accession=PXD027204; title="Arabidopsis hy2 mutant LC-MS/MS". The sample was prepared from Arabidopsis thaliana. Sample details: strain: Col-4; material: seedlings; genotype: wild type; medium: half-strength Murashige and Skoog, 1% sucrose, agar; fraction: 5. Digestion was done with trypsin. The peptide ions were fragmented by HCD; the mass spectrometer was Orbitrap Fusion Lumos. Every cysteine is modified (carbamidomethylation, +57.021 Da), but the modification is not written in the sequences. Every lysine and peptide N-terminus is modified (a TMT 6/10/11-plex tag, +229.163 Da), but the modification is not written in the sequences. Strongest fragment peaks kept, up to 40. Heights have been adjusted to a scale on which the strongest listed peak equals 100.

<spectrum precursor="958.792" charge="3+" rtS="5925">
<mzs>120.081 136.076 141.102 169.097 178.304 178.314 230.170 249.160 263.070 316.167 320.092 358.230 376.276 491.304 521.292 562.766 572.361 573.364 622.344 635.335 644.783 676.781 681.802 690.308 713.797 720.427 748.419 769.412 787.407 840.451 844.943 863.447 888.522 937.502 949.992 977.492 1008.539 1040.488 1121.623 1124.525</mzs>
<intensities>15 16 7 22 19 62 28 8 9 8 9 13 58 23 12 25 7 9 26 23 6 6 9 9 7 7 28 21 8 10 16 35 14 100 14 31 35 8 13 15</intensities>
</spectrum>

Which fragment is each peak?
376.276: y1 | 491.304: y2 | 622.344: y3 | 769.412: y4 | 840.451: y5 | 937.502: y6 | 1008.539: y7 | 1121.623: y8 | 358.230: b1 | 521.292: b2 | 635.335: b3 | 748.419: b4 | 863.447: b5 | 977.492: b6 | 1124.525: b7 | 720.427: a4 | 141.102: int. AP-CO | 169.097: int. AP | 263.070: int. M(+15.99)D | 316.167: int. PAF | 320.092: int. M(+15.99)DG | 120.081: imm(F) | 136.076: imm(Y) | 230.170: cleaved tag

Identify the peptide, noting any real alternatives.
QYNLDNM(+15.99)M(+15.99)DGFYIAPAFMDK
Conf.: firm

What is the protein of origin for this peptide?
Ribulose bisphosphate carboxylase/oxygenase activase, chloroplastic (RCA, P10896), residues 121 to 140 (shared; other genes: 1).

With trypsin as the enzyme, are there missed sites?
No site was missed.

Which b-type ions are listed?
b1, b2, b3, b4, b5, b6 and b7.